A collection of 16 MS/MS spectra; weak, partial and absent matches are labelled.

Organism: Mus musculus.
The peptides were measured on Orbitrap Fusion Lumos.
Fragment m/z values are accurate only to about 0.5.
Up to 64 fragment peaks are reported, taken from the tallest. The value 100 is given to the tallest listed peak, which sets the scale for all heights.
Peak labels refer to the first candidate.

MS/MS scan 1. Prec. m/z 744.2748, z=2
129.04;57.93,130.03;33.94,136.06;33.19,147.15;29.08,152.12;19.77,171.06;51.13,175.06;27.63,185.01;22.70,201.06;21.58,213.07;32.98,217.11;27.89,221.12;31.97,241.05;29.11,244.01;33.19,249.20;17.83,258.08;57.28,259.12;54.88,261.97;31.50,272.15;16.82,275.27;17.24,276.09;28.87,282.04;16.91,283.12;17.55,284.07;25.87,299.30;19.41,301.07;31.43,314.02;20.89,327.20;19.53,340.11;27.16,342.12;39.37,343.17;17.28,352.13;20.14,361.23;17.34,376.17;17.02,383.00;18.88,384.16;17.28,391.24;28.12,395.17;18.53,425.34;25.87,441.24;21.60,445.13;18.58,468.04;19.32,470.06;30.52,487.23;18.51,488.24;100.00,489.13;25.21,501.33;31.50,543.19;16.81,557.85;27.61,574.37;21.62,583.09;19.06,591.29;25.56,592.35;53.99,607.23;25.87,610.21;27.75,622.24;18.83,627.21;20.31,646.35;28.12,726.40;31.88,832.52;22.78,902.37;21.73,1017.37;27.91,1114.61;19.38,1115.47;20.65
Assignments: 147.15: y1, 261.97: y2, 391.24: y3, 1115.47: y9, 276.09: b3, 129.04: y1-H2O, 1017.37: y9-H3PO4, 171.06: b2-H2O, 258.08: b3-H2O, 488.24: y4 or b5, 902.37: b9-H3PO4 or y8-H3PO4
Proposed sequence: STSPDSET(ph)DPEDK
Assignment confidence: fair, 65%
Alternatives: STSPDS(ph)ETDPEDK [speculative, 35%]
Protein: Pre-mRNA-processing factor 40 homolog B (Prpf40b, Q80W14)
Taxon: Mus musculus

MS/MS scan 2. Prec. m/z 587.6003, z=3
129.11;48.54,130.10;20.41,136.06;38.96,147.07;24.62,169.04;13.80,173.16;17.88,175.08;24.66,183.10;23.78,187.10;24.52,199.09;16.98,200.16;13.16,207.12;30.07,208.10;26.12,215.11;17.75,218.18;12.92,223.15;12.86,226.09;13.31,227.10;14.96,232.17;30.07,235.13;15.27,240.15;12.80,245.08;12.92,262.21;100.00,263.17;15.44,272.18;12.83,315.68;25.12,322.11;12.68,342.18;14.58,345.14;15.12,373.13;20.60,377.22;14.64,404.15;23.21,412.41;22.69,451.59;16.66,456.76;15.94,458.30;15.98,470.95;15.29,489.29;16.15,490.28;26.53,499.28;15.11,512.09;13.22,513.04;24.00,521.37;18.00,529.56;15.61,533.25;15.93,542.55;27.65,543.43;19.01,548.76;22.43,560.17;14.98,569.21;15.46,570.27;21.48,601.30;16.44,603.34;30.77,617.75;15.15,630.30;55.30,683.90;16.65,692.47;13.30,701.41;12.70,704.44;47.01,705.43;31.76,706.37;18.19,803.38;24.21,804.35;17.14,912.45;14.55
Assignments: no ion series assigned
Proposed sequence: no peptide assigned

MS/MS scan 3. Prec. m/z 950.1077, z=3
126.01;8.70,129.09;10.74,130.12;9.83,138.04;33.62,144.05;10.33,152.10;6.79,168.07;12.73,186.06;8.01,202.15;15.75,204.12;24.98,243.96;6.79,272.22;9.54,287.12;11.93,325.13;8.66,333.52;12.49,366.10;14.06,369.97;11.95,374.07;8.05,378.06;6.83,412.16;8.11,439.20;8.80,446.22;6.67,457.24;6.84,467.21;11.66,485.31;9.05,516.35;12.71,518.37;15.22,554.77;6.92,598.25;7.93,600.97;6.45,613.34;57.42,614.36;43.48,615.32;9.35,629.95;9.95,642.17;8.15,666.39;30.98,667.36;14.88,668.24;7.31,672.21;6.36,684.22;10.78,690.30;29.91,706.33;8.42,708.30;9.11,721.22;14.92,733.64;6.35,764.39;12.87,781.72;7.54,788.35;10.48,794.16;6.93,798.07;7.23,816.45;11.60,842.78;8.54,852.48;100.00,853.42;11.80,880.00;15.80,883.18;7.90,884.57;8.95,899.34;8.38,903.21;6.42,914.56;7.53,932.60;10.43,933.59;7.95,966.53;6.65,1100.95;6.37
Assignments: no ion series assigned
Proposed sequence: unknown

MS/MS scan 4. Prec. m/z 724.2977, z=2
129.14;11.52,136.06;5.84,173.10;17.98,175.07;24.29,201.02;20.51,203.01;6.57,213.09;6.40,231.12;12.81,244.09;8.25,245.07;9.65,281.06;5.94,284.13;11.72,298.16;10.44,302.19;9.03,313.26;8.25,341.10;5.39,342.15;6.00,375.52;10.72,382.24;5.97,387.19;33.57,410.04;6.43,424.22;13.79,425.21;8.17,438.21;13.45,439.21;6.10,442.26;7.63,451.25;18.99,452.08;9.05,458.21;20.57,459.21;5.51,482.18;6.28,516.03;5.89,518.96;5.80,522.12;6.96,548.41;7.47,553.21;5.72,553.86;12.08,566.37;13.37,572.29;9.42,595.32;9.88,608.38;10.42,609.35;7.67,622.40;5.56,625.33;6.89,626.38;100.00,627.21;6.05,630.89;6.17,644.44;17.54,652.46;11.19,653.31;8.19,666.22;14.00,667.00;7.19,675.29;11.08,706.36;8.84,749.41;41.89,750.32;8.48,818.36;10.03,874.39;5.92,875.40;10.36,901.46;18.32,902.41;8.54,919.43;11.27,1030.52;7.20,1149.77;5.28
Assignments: 175.07: y1, 387.19: y3, 458.21: y4, 595.32: y5, 749.41: y7, 201.02: b2, 302.19: b3, 818.36: y8-H3PO4, 919.43: y9-H3PO4, 284.13: b3-H2O, 482.18: b10-H3PO4^2+, 173.10: a2, 675.29: p-H3PO4^2+, 459.21: y4 isotope, 750.32: y7 isotope
Proposed sequence: AETETS(ph)PGHAPDR
Assignment confidence: good, 95%
Alternatives: none in contention
Modified residues: phosphorylation on S6
Precursor error: +2.2 ppm
Intensity explained: 31%
Protein: Transmembrane protein 51 (Tmem51, Q99LG1)
Taxon: Mus musculus
Residues the ladder does not order: A1-E2, E4-S6, P7-G8, P11-D12

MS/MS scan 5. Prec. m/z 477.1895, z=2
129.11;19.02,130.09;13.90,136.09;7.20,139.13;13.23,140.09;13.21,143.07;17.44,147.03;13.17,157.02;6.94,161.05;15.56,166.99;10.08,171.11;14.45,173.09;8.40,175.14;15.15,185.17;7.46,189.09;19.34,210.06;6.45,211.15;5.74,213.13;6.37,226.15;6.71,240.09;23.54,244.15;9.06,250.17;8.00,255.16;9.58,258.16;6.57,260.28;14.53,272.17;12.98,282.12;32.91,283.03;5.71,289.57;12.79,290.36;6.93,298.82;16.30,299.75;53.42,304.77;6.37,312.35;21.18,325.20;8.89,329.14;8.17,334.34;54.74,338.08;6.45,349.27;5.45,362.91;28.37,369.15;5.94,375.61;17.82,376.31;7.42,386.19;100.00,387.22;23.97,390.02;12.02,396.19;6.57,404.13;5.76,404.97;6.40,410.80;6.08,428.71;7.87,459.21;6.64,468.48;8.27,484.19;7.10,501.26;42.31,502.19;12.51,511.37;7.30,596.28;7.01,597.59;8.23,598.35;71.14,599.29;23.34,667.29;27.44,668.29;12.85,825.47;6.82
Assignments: 175.14: y1, 272.17: y2, 329.14: y3, 386.19: y4, 501.26: y5, 598.35: y6, 299.75: y6^2+, 189.09: b2, 255.16: y2-NH3, 369.15: y4-NH3, 484.19: y5-NH3, 667.29: y7-H3PO4, 334.34: y7-H3PO4^2+, 171.11: b2-H2O, 258.16: b3-H3PO4, 338.08: b3-H2O, 161.05: a2, 468.48: p-H2O^2+, 387.22: y4 isotope, 502.19: y5 isotope, 599.29: y6 isotope, 668.29: y7-H3PO4 isotope
Proposed sequence: STS(ph)PDGGPR
Assignment confidence: good, 95%
Alternatives: none in contention
Modified residues: phosphorylation on S3
Precursor error: -0.7 ppm
Intensity explained: 54%
Protein: GRB10-interacting GYF protein 1 (Gigyf1, Q99MR1)
Taxon: Mus musculus
Residues the ladder does not order: S1-T2

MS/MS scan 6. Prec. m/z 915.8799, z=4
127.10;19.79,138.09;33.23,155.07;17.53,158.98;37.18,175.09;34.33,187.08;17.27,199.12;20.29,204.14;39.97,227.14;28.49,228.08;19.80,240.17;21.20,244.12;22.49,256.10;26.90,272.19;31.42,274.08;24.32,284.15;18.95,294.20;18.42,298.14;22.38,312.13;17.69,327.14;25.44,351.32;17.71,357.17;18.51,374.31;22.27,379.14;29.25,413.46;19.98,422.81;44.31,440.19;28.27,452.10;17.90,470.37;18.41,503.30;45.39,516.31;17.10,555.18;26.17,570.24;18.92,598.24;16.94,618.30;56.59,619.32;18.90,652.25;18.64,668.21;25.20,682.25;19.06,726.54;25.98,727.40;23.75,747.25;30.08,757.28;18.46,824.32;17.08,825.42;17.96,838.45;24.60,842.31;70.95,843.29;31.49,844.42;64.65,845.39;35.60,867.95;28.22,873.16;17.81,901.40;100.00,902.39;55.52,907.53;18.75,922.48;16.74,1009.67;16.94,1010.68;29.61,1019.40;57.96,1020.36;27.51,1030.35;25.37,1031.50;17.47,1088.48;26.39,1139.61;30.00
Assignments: no ion series assigned
Proposed sequence: no confident match

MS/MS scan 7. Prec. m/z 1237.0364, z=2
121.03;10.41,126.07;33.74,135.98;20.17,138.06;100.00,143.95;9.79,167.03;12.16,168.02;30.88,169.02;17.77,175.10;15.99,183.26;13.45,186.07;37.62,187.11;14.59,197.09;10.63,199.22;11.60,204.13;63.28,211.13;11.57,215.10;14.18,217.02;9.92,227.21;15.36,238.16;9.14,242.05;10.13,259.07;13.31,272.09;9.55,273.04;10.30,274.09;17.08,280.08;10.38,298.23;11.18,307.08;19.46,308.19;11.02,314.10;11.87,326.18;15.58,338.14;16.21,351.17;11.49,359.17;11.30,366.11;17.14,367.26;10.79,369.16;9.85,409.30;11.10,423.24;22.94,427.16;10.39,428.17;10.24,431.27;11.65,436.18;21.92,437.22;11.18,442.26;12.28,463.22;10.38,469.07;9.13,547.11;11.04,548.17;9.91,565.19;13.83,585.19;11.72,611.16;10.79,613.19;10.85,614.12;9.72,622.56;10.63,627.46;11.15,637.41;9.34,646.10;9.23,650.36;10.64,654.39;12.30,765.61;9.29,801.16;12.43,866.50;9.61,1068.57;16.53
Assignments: no ion series assigned
Proposed sequence: no reliable match

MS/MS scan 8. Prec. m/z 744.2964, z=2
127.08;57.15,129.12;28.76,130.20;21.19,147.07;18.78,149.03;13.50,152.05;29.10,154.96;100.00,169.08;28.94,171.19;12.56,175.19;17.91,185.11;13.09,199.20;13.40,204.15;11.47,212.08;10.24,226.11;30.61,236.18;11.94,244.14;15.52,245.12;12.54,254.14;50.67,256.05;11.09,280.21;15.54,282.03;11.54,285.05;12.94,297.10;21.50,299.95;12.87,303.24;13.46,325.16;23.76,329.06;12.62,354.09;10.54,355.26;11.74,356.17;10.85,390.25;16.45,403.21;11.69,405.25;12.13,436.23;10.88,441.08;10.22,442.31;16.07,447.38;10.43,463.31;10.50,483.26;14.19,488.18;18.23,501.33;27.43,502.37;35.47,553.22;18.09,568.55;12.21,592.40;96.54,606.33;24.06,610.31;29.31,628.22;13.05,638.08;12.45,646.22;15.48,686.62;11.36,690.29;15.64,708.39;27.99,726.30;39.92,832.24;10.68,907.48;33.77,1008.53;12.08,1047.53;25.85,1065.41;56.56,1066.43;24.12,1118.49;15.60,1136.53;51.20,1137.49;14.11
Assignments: 147.07: y1, 488.18: y4, 154.96: b2, 254.14: b3, 325.16: b4, 483.26: b6, 129.12: y1-H2O, 303.24: y3-H3PO4, 390.25: y4-H3PO4, 606.33: y6-H3PO4, 907.48: y9-H3PO4, 1065.41: y11-H3PO4, 1136.53: y12-H3PO4, 236.18: b3-H2O, 127.08: a2, 226.11: a3, 354.09: a5, 297.10: y2-NH3 or a4, 1066.43: y11-H3PO4 isotope, 1137.49: y12-H3PO4 isotope
Proposed sequence: GPVAGTGEDSESSS(ph)K
Assignment confidence: tentative, 55%
Alternatives: GPVAGTGEDSESS(ph)SK [speculative, 35%]; GPVAGTGEDSES(ph)SSK [speculative, 10%]
Protein: Treacle protein (Tcof1, O08784)
Taxon: Mus musculus

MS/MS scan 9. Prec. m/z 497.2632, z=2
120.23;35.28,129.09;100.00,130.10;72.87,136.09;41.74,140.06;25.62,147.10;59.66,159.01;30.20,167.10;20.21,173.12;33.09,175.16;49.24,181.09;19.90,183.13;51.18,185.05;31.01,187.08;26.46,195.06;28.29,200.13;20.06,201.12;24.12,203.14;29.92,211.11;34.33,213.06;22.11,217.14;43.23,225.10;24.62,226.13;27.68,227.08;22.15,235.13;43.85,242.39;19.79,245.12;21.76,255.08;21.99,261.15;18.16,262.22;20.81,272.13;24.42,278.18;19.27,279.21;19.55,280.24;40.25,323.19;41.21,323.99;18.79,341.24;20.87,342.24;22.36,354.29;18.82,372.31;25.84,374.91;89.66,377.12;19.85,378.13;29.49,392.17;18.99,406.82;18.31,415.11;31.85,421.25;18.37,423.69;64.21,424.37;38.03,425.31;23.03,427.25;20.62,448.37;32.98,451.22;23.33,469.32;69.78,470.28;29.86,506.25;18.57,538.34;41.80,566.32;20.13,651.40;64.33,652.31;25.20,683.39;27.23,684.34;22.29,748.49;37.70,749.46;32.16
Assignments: 147.10: y1, 469.32: b4, 129.09: y1-H2O, 506.25: y4-H2O, 225.10: b2-NH3, 451.22: b4-H2O, 538.34: b5-H3PO4, 748.49: b7-H3PO4, 342.24: a3, 470.28: b4 isotope
Proposed sequence: QLQVS(ph)PLK as its M+1 isotope
Assignment confidence: tentative, 50%
Alternatives: another sequence or form [tentative, 50%]

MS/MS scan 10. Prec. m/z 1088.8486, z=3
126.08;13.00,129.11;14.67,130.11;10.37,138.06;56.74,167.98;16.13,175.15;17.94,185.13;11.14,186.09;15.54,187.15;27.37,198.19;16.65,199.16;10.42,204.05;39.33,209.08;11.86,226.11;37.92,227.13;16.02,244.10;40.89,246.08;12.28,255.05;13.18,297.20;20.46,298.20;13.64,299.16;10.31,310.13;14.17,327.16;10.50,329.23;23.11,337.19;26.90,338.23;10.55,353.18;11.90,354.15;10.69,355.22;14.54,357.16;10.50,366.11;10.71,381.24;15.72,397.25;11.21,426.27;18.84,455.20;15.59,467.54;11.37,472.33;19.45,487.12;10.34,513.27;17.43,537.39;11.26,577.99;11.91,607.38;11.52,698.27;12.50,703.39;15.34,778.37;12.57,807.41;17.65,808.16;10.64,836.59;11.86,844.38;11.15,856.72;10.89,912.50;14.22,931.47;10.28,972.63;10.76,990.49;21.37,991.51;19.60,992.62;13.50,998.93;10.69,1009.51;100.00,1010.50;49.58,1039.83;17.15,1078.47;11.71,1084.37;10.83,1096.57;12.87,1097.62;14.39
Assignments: no ion series assigned
Proposed sequence: unknown

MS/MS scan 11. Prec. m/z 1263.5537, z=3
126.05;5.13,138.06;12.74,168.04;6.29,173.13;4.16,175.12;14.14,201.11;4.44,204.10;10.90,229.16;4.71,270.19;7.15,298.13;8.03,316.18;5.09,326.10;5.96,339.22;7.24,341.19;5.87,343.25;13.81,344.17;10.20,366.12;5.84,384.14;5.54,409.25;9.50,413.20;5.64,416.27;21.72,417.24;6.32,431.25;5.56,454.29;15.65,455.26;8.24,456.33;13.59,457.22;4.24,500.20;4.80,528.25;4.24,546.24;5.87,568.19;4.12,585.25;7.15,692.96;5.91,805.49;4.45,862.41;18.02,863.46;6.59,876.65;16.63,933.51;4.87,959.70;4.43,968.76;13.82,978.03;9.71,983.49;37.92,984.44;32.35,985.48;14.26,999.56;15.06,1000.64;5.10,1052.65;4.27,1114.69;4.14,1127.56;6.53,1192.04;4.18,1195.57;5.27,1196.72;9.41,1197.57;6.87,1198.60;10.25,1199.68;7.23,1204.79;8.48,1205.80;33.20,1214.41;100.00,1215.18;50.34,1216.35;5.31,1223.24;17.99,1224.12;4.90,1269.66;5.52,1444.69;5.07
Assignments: 175.12: y1, 343.25: y3, 456.33: y4, 805.49: y7, 862.41: y8, 999.56: y9, 1127.56: y10, 1198.60: y11, 1269.66: y12, 876.65: y18^2+, 968.76: y20^2+, 1052.65: y22^2+, 316.18: b3, 431.25: b4, 546.24: b5, 298.13: b3-H2O, 413.20: b4-H2O, 528.25: b5-H2O, 457.22: y4 isotope, 863.46: y8 isotope, 1000.64: y9 isotope, 1199.68: y11 isotope
Proposed sequence: DSLDDLFPNEDEQS(ph)PAPSPGGGDVAAQHGGYEIPAR
Assignment confidence: good, 95%
Alternatives: DSLDDLFPNEDEQSPAPS(ph)PGGGDVAAQHGGYEIPAR [speculative, 5%]
Modified residues: phosphorylation on S14
Precursor error: +3.1 ppm
Intensity explained: 26%
Protein: Kinesin light chain 2 (Klc2, O88448)
Taxon: Mus musculus
Residues the ladder does not order: D1-L3, L6-S14, P15-A16, P17-S18, P19-V24, G30-E32, P34-A35

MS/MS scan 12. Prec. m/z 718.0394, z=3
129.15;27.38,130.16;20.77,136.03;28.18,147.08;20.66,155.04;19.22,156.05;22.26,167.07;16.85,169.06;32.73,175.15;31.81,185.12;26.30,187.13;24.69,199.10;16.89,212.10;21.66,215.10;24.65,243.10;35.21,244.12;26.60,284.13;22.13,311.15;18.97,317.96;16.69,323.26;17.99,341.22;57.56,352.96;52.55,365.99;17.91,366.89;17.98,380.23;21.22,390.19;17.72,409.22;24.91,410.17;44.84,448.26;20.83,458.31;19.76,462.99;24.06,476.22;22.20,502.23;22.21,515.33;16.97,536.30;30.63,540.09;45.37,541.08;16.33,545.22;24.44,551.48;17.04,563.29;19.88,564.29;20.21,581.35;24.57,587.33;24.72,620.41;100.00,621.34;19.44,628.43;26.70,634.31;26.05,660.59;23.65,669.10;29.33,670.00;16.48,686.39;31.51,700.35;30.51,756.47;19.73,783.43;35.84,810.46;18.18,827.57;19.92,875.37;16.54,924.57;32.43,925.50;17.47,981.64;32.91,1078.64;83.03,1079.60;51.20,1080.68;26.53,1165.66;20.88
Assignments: no ion series assigned
Proposed sequence: unknown

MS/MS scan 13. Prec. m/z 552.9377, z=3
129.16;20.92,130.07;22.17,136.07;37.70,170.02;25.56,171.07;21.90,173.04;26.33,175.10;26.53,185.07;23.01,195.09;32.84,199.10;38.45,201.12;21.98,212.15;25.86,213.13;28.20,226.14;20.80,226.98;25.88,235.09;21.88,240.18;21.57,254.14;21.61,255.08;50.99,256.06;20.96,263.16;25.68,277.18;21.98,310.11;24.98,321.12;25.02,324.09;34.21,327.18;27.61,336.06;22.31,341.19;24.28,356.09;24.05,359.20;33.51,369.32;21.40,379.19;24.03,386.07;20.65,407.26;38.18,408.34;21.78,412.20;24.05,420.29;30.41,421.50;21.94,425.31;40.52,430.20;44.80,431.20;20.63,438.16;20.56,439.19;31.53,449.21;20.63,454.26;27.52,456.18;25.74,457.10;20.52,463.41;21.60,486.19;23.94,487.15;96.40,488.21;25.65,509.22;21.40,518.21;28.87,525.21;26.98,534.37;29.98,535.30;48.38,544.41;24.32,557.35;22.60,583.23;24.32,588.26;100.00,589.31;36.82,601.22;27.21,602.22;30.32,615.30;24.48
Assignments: 175.10: y1, 359.20: y3, 430.20: y4, 487.15: y5, 588.26: y6, 463.41: y9^2+, 201.12: b2, 535.30: b10^2+, 254.14: y2-H2O, 412.20: y4-H2O, 486.19: b10-H3PO4^2+, 341.19: y3-H2O or a4, 136.07: imm(Y), 488.21: y5 isotope, 589.31: y6 isotope
Proposed sequence: LSPAYSLGS(ph)LTGASPR
Assignment confidence: fair, 65%
Alternatives: LSPAYS(ph)LGSLTGASPR [speculative, 15%]; LS(ph)PAYSLGSLTGASPR [speculative, 15%]
Protein: Pleckstrin homology-like domain family B member 1 (Phldb1, Q6PDH0)
Taxon: Mus musculus

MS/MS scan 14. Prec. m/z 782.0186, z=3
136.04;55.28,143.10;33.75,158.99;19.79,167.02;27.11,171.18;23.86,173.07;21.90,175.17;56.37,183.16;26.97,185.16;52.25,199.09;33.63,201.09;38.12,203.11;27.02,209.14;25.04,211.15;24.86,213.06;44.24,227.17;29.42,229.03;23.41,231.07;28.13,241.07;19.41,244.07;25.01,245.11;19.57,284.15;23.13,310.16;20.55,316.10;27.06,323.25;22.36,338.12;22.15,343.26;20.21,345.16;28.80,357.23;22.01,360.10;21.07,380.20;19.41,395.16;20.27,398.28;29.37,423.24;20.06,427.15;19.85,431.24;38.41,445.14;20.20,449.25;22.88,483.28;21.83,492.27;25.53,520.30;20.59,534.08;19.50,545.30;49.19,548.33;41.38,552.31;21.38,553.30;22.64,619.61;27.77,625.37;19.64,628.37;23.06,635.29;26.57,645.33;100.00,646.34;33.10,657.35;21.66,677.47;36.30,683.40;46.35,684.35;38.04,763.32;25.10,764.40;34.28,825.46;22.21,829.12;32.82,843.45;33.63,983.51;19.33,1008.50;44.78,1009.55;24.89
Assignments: 175.17: y1, 548.33: y4, 645.33: y5, 323.25: y5^2+, 843.45: y7, 203.11: b2, 316.10: b3, 431.24: b4, 764.40: b7, 628.37: y5-NH3, 825.46: y7-H2O, 983.51: y9-H3PO4, 492.27: y9-H3PO4^2+, 136.04: imm(Y), 646.34: y5 isotope
Proposed sequence: SDLDLGYEPEGSAS(ph)PTPPYLR
Assignment confidence: good, 90%
Alternatives: none in contention
Modified residues: phosphorylation on S14
Precursor error: +1.4 ppm
Intensity explained: 30%
Protein: Axin-1 (Axin1, O35625)
Taxon: Mus musculus
Residues the ladder does not order: S1-D2, L5-Y7, E8-S14, P15-T16, P18-L20

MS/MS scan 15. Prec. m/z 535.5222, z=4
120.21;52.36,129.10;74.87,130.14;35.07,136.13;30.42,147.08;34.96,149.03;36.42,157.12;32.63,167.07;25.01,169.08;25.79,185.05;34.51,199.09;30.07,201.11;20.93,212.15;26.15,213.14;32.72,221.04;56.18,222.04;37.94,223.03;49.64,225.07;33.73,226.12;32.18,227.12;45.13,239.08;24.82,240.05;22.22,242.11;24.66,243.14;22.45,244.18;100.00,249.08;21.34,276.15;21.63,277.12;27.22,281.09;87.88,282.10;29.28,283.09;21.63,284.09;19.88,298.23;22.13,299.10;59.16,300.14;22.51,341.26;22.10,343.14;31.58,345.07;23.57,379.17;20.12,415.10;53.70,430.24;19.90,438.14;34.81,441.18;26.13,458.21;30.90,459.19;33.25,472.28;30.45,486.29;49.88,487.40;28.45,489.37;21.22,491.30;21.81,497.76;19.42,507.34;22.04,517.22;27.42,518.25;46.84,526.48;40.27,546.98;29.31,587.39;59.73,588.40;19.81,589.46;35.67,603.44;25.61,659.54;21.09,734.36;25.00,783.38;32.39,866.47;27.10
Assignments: 147.08: y1, 244.18: y2, 343.14: y3, 783.38: y7, 546.98: y9^2+, 603.44: y10^2+, 345.07: b3, 587.39: b5, 734.36: b6, 129.10: y1-H2O, 866.47: y8-H3PO4, 497.76: y9-H3PO4^2+, 430.24: a4, 441.18: b4-NH3 or y4-NH3, 458.21: y4 or b4, 120.21: imm(F)
Proposed sequence: KSELEFEALKT(ph)PDLDVPK
Assignment confidence: firm, 99%
Alternatives: none in contention
Modified residues: phosphorylation on T11
Precursor error: +2.3 ppm
Intensity explained: 28%
Protein: WD repeat-containing protein 44 (Wdr44, Q6NVE8)
Taxon: Mus musculus
Residues the ladder does not order: K1-E3, L4-E5, E7-A8, K10-T11, P12-D15

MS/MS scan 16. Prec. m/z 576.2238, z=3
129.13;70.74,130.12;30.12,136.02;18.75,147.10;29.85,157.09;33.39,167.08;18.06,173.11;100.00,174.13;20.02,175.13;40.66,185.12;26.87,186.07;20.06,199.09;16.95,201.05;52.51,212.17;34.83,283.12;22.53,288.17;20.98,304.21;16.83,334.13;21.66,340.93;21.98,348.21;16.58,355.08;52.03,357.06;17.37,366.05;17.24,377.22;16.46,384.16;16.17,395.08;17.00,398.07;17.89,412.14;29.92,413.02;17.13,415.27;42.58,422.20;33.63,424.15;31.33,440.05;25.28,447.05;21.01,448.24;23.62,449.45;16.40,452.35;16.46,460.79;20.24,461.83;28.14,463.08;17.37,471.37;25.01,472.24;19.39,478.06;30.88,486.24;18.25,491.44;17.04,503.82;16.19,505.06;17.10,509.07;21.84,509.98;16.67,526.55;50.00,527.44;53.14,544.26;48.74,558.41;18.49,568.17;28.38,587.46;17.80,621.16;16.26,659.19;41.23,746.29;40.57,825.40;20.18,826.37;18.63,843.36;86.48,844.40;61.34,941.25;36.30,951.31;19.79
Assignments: 175.13: y1, 941.25: y8, 471.37: y8^2+, 201.05: b2, 288.17: b3, 157.09: y1-H2O, 415.27: y4-H3PO4, 659.19: y6-H3PO4, 746.29: y7-H3PO4, 357.06: b4-H2O, 568.17: b6-H2O, 173.11: a2
Proposed sequence: AESSPNAEPSDEGNS(ph)R
Assignment confidence: firm, 99%
Alternatives: none in contention
Modified residues: phosphorylation on S15
Precursor error: +1.0 ppm
Intensity explained: 26%
Protein: SPARC-like protein 1 (Sparcl1, P70663)
Taxon: Mus musculus
Residues the ladder does not order: A1-E2, S4-E8, P9-S15